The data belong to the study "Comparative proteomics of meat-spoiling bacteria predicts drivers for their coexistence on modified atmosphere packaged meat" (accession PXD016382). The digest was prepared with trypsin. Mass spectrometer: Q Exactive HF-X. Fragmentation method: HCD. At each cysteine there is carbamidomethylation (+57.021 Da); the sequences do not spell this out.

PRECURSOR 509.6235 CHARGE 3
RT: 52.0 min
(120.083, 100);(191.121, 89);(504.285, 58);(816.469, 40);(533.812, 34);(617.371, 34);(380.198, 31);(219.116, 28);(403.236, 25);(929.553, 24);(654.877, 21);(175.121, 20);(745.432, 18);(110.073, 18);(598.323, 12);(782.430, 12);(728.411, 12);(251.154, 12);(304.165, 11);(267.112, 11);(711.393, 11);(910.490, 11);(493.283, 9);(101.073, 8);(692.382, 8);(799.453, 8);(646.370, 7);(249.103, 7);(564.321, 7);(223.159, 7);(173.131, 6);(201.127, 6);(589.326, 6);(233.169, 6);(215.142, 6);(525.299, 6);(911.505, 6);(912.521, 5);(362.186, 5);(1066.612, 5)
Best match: AFIEHLAQLTVER
ID confidence: very strong, 99%
Lower-ranked matches: none
Modified residues: none; Formula: C69H111N19O20; Calculated mass: 1525.8253 Da; Precursor mass error: +15.3 ppm; Backbone bonds with an ion: 11 of 12; Precursor neutral mass: 1525.849 Da; Residues the ladder does not order: I3-E4
Marked peaks: 120.083 is immonium F, 191.121 is a2+, 504.285 is y4+, 816.469 is y7+, 533.812 is y9++, 617.371 is y5+, 380.198 is int(IEH), 219.116 is b2+, 403.236 is y3+, 929.553 is y8+, 654.877 is y11++, 175.121 is y1+, 745.432 is y6+, 110.073 is immonium H, 782.430 is b7+, 728.411 is y12++, 251.154 is int(HL), 304.165 is y2+, 267.112 is int(EH), 711.393 is b6+, 910.490 is b8+, 493.283 is int(IEHL), 101.073 is immonium Q, 249.103 is int(EH-H2O), 223.159 is int(HL-CO), 173.131 is int(TV-CO), 201.127 is int(TV), 589.326 is y10-H2O++, 215.142 is int(LT), 525.299 is y9-NH3++, 912.521 is y8-NH3+, 362.186 is int(IEH-H2O), 1066.612 is y9+